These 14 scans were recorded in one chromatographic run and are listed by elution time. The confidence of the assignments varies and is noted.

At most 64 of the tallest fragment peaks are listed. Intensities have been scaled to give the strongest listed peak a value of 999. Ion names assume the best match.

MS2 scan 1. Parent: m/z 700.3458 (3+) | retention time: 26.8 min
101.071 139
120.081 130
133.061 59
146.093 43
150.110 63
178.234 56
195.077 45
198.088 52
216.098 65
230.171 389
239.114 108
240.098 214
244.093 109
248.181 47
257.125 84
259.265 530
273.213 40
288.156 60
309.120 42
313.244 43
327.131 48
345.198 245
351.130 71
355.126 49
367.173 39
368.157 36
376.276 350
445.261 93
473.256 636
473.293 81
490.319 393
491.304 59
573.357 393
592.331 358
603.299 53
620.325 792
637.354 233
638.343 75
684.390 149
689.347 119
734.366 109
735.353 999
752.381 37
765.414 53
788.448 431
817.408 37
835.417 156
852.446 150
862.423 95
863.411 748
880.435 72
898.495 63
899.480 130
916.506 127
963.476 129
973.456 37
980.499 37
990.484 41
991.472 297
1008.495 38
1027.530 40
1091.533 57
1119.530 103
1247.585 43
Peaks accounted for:
101.071,imm. Q
120.081,imm. F
198.088,internal QS-H2O
216.098,internal QS
230.171,cleaved tag
244.093,internal N[Deamidated]Q
257.125,internal QQ
345.198,b1
376.276,y1
445.261,a2
473.256,b2
473.293,y2-NH3
490.319,y2
573.357,y3-CH4SO
592.331,a3
603.299,b3-NH3
620.325,b3
637.354,y3
735.353,b4
765.414,y4
788.448,y5-CH4SO
835.417,y5-NH3
852.446,y5
863.411,b5
916.506,y6-CH4SO
963.476,y6-NH3
973.456,b6-H2O
980.499,y6
991.472,b6
1091.533,y7-NH3
1119.530,b7
1247.585,b8
Candidate: [TMT6plex]-DQFN[Deamidated]QQQQSQM[Oxidation]NK[TMT6plex]
Assignment confidence: 0.95
Intensity explained: 75%

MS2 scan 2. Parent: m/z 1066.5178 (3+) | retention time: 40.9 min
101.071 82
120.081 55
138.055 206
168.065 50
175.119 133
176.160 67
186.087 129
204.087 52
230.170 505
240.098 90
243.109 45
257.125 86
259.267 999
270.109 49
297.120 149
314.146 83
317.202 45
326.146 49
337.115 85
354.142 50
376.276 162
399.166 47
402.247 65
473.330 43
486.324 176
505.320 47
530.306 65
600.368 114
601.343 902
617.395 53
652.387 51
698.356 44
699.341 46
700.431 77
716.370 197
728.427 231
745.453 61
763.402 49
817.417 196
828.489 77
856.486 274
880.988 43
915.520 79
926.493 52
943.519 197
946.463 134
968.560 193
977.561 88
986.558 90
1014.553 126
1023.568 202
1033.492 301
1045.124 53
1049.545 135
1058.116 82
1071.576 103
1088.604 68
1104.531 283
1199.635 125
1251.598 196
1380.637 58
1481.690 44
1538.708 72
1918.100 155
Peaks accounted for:
101.071,imm. Q
120.081,imm. F
175.119,y1
186.087,internal GQ
230.170,cleaved tag
243.109,internal QN
257.125,internal QQ
314.146,internal GQQ
402.247,y3
486.324,b2
530.306,y4
600.368,b3
601.343,y5
698.356,y6-H2O
699.341,y6-NH3
700.431,a4
716.370,y6
728.427,b4
817.417,y7
828.489,a5
856.486,b5
915.520,a6
926.493,b6-NH3
943.519,b6
946.463,y8
986.558,a7
1014.553,b7
1033.492,y9
1071.576,b8
1104.531,y10
1199.635,b9
1251.598,y11
1380.637,y12
1481.690,y13
1538.708,y14
Candidate: K[TMT6plex]QNQQSAGQQGQFGTEFASETDAQQVR
Assignment confidence: 0.98
Intensity explained: 61%

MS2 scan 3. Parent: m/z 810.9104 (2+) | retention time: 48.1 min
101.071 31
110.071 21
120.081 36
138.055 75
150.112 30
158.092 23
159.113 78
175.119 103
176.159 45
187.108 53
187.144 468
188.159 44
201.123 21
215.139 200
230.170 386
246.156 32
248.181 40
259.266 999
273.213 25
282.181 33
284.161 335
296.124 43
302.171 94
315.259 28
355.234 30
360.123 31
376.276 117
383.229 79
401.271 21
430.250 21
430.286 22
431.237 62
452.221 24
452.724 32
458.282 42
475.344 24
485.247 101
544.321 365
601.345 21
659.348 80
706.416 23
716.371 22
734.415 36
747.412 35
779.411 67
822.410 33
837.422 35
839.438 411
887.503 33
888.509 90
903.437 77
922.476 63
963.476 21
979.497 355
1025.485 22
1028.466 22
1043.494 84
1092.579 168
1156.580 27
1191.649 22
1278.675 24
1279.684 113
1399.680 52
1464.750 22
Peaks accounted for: no assignments
Candidate: no peptide assigned

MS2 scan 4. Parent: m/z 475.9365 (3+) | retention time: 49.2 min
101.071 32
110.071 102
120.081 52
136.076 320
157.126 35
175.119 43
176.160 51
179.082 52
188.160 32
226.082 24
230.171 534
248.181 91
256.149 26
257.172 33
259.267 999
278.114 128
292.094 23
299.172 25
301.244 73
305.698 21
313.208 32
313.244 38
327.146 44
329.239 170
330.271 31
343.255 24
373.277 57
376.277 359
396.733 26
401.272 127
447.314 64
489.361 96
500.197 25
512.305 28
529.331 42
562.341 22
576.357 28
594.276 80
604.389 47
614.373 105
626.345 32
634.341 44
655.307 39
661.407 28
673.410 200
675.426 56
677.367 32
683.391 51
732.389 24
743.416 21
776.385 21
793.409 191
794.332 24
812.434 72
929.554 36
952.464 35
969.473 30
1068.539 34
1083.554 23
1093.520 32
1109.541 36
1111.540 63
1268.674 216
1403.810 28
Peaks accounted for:
230.171,cleaved tag
343.255,b1
376.277,y1
614.373,b4
683.391,y4
743.416,b5
812.434,y5
1083.554,y8
Candidate: [TMT6plex]-LGVDEADVK[TMT6plex], carrying a sodium ion in place of a proton (+21.982 Da) at an undetermined site
Assignment confidence: 0.40

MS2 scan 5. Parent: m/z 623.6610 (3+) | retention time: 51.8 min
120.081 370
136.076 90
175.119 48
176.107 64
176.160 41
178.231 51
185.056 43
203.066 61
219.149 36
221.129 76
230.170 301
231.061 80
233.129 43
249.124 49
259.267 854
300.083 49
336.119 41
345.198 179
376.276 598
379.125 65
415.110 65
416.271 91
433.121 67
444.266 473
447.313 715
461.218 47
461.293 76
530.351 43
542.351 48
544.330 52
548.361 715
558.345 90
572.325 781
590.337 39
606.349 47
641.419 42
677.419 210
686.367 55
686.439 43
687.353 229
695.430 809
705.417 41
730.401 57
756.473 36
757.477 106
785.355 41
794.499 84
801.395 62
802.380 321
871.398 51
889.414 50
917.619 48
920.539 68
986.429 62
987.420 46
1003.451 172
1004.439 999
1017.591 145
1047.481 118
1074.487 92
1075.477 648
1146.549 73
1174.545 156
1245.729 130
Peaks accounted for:
120.081,imm. F
185.056,internal DS-H2O
203.066,internal DS
221.129,internal FT-CO
230.170,cleaved tag
231.061,internal N[Deamidated]D
249.124,internal FT
345.198,b1
376.276,y1
416.271,a2
433.121,internal N[Deamidated]DSD
444.266,b2
447.313,y2
530.351,y3-H2O
544.330,a3
548.361,y3
572.325,b3
677.419,y4-H2O
687.353,b4
695.430,y4
785.355,b5-NH3
794.499,y5
802.380,b5
871.398,b6-H2O
889.414,b6
986.429,b7-H2O
987.420,b7-NH3
1004.439,b7
1047.481,a8
1075.477,b8
1146.549,a9
1174.545,b9
Candidate: [TMT6plex]-DVQN[Deamidated]DSDAVFTAK[TMT6plex]
Assignment confidence: 0.98
Intensity explained: 75%

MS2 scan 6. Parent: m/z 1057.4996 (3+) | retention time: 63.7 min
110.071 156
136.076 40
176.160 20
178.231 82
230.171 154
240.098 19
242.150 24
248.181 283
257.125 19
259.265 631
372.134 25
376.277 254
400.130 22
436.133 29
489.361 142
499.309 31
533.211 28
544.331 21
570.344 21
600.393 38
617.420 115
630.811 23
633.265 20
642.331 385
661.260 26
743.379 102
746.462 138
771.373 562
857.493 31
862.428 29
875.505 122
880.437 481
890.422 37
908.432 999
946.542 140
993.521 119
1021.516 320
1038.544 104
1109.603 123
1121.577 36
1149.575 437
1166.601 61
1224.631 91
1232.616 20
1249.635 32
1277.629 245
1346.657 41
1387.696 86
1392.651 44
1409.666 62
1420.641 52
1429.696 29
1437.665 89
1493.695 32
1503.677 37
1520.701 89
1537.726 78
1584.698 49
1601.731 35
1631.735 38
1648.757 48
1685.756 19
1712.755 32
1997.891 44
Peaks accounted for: no assignments
Candidate: none found

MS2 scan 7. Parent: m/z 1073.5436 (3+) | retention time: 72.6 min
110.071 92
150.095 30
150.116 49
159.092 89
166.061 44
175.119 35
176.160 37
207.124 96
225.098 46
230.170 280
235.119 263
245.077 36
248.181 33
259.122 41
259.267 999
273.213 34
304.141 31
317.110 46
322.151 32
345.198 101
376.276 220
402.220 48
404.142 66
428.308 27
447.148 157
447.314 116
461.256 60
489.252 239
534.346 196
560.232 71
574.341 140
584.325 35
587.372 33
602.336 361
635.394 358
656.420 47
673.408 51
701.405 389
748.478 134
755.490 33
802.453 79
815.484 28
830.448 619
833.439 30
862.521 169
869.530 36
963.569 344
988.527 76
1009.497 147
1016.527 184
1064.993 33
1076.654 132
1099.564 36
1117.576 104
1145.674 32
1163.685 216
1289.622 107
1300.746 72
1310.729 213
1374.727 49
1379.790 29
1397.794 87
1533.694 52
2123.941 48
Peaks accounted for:
110.071,imm. H
159.092,imm. W
207.124,internal PH-CO
225.098,internal HS
230.170,cleaved tag
235.119,internal PH
245.077,internal DE
304.141,internal PHS-H2O
322.151,internal PHS
345.198,b1
376.276,y1
402.220,b2
447.314,y2
461.256,a3
489.252,b3
534.346,y3
574.341,a4
584.325,b4-H2O
602.336,b4
635.394,y4
673.408,a5
701.405,b5
748.478,y5
802.453,a6
830.448,b6
862.521,y6
963.569,y7
988.527,a7
1016.527,b7
1076.654,y8
1099.564,b8-H2O
1117.576,b8
1145.674,y9-H2O
1163.685,y9
1289.622,b10
1300.746,y10
1379.790,y11-H2O
1397.794,y11
1533.694,b12
2123.941,b18-H2O
Candidate: [TMT6plex]-DGSIVEWTGDEDADTPHSITNITSAK[TMT6plex] at M+1
Assignment confidence: 0.90
Intensity explained: 71%

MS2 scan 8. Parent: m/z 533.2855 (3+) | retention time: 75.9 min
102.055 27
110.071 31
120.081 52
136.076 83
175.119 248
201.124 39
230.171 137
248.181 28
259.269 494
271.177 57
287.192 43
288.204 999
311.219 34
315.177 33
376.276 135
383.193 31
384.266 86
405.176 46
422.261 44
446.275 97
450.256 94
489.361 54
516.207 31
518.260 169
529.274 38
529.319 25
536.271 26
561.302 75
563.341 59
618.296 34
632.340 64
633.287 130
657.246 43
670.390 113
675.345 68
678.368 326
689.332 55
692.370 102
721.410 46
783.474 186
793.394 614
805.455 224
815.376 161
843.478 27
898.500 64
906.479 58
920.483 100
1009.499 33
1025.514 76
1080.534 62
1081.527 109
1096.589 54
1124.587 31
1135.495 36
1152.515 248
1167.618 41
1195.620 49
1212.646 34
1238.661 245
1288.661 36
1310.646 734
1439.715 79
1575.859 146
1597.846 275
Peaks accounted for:
136.076,imm. Y
175.119,y1
230.171,cleaved tag
271.177,y2-NH3
287.192,b1
288.204,y2
383.193,internal PVAD
422.261,a2
450.256,b2
518.260,y9 2+
563.341,b3
670.390,y6
678.368,b4
783.474,y7
815.376,b5
920.483,y8
1025.514,b7
1096.589,a8
1124.587,b8
1167.618,a9
1195.620,b9
1310.646,b10
1597.846,precursor
Candidate: [TMT6plex]-GYLDDIPVADIR with a sodium ion in place of a proton (+21.982 Da); the site is not settled
Assignment confidence: 0.90

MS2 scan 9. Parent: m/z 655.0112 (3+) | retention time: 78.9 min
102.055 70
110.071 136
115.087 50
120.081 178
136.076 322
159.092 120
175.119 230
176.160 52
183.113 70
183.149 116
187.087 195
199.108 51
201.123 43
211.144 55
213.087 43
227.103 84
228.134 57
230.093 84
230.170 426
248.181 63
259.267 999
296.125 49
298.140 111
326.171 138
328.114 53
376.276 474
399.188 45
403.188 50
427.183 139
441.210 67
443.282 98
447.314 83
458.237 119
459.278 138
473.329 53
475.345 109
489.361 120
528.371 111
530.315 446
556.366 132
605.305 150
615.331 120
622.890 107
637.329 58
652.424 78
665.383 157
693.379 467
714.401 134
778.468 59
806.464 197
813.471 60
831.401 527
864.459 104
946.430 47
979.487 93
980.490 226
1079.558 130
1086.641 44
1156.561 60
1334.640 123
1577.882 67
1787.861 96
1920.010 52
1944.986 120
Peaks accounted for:
102.055,imm. E
120.081,imm. F
136.076,imm. Y
175.119,y1
230.170,cleaved tag
326.171,internal PLD
441.210,y4-NH3
458.237,y4
459.278,b3
530.315,b4
605.305,y5
665.383,a5
693.379,b5
778.468,a6
806.464,b6
831.401,y7
946.430,y8
1156.561,y10
Candidate: [TMT6plex]-TGAAYLPLDPEFPADR at M+1
Assignment confidence: 0.99
Intensity explained: 41%

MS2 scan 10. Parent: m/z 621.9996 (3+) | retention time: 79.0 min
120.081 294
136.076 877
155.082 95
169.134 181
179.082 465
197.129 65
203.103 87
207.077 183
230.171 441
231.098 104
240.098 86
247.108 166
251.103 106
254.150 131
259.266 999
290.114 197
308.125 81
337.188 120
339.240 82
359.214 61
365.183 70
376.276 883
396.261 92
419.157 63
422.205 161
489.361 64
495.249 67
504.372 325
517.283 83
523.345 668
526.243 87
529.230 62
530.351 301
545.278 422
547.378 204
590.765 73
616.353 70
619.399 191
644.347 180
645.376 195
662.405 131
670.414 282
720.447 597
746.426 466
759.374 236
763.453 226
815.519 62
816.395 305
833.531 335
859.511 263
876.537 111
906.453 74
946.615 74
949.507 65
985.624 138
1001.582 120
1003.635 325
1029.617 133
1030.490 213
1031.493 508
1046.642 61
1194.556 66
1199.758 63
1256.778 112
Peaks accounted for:
120.081,imm. F
136.076,imm. Y
230.171,cleaved tag
359.214,b1
376.276,y1
517.283,a3
523.345,y2
545.278,b3
616.353,a4
644.347,b4
670.414,y3
759.374,b5
816.395,b6
1030.490,b8
1031.493,b8 M+1
Candidate: [TMT6plex]-EGEVN[Deamidated]GVDYFFK[TMT6plex] at M+1
Assignment confidence: 0.90
Intensity explained: 39%

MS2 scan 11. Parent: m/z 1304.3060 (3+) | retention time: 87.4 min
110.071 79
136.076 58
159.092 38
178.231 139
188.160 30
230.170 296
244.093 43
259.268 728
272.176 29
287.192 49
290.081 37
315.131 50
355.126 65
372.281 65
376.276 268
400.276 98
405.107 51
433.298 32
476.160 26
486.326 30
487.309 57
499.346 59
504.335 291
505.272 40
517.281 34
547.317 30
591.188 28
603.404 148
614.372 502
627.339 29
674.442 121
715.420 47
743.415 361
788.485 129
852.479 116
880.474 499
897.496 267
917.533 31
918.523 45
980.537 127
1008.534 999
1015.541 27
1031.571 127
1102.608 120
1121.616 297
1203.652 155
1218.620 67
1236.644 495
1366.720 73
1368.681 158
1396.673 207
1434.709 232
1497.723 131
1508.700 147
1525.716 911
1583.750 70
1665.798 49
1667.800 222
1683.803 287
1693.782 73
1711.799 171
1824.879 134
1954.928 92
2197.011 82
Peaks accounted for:
110.071,imm. H
136.076,imm. Y
159.092,imm. W
230.170,cleaved tag
244.093,internal QD
287.192,b1
290.081,internal C[Carbamidomethyl]E
315.131,internal QDA
372.281,a2
376.276,y1
400.276,b2
405.107,internal DC[Carbamidomethyl]E
476.160,internal C[Carbamidomethyl]EW
486.326,y2-H2O
487.309,y2-NH3
499.346,b3
504.335,y2
591.188,internal DC[Carbamidomethyl]EW
603.404,y3
614.372,b4
674.442,y4
715.420,a5
743.415,b5
788.485,y5
852.479,a6
880.474,b6
917.533,y6
980.537,a7
1008.534,b7
1031.571,y7
1102.608,y8
1121.616,b8
1203.652,y9
1236.644,b9
1366.720,y10
1368.681,a10
1396.673,b10
1497.723,a11
1508.700,b11-NH3
1525.716,b11
1683.803,a12
1693.782,b12-H2O
1711.799,b12
1824.879,b13
2197.011,b16
Candidate: [TMT6plex]-GIVDEHQIDC[Carbamidomethyl]EWIEQDAYLYTANENAVQK[TMT6plex] at M+1
Assignment confidence: 0.99
Intensity explained: 79%

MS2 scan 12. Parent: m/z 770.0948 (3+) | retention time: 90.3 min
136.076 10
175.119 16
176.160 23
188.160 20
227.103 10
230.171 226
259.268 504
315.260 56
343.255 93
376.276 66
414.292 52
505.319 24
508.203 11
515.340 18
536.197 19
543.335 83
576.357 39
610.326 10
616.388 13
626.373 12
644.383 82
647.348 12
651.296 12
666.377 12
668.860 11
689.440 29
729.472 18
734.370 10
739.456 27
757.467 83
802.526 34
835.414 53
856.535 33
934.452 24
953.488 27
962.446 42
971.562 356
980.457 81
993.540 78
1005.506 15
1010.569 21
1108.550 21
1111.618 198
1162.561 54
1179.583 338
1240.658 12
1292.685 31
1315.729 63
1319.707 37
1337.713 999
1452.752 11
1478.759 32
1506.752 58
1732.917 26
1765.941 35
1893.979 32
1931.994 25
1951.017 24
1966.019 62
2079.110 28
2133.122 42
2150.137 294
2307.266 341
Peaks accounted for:
227.103,internal PE
230.171,cleaved tag
315.260,a1
343.255,b1
376.276,y1
414.292,b2
505.319,y2
515.340,a3
536.197,internal PETGE[Cation:Na]
543.335,b3
576.357,y3
616.388,a4
626.373,b4-H2O
644.383,b4
689.440,y4
729.472,a5
739.456,b5-H2O
757.467,b5
802.526,y5
856.535,b6
971.562,b7
993.540,y7-NH3
1010.569,y7
1111.618,y8
1240.658,y9
1319.707,y10-H2O
1337.713,y10
1452.752,y11
1478.759,a12
1506.752,b12
1732.917,b14
1765.941,y14
1966.019,y16
Candidate: [TMT6plex]-LAETLVDPETGEILAEK[TMT6plex] plus a sodium ion in place of a proton (+21.982 Da), site not determined
Assignment confidence: 0.90

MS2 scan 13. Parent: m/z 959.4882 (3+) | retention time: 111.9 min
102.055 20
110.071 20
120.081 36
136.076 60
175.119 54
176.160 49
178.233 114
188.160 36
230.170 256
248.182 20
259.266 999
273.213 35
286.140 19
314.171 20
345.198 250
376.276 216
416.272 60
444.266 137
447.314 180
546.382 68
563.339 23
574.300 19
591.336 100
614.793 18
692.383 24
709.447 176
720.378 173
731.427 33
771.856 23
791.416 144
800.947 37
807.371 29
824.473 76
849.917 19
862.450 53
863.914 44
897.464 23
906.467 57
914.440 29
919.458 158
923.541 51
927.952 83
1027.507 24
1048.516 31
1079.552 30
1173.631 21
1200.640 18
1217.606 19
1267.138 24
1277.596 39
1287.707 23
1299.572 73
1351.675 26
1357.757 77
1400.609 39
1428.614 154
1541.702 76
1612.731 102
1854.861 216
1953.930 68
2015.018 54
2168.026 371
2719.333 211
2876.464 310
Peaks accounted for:
102.055,imm. E
120.081,imm. F
136.076,imm. Y
230.170,cleaved tag
314.171,internal ALE
345.198,b1
376.276,y1
416.272,a2
444.266,b2
447.314,y2
546.382,y3
563.339,a3
591.336,b3
692.383,a4
709.447,y4
720.378,b4
791.416,b5
824.473,y5
862.450,b6
906.467,y14-NH3 2+
923.541,y6
1048.516,b8
1277.596,b10
1400.609,a11
1428.614,b11
1541.702,b12
1612.731,b13
1854.861,b15
1953.930,b16
2015.018,y16
2168.026,b18
2876.464,precursor
Candidate: [TMT6plex]-DVFEAAGENDEIALEVVDYVAK[TMT6plex] + a sodium ion in place of a proton (+21.982 Da) (site open)
Assignment confidence: 0.90

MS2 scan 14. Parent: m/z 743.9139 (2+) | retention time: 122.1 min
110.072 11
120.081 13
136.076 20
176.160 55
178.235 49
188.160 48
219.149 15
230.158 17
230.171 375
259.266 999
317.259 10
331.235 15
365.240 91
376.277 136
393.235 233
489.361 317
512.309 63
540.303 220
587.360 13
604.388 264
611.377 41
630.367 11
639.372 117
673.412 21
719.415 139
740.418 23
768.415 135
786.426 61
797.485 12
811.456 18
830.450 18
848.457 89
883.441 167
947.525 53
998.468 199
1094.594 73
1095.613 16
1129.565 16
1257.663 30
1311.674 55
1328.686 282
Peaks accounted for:
120.081,imm. F
136.076,imm. Y
230.171,cleaved tag
365.240,a1
376.277,y1
393.235,b1
489.361,y2
512.309,a2
540.303,b2
587.360,y3-NH3
604.388,y3
611.377,a3
639.372,b3
719.415,y4
740.418,a4
768.415,b4
830.450,y5-H2O
848.457,y5
883.441,b5
947.525,y6
998.468,b6
1094.594,y7
Candidate: [TMT6plex]-YFVEN[Deamidated]DIK[TMT6plex]
Assignment confidence: 0.99
Intensity explained: 62%

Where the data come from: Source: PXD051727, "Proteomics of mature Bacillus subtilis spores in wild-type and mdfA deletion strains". Organism of origin: Bacillus subtilis PY79. Sample details: strain: PY79; material: mature spores; extract: high pH reversed-phase peptide fraction; fraction: 2. The proteins had been digested by trypsin. Source instrument: Orbitrap Fusion.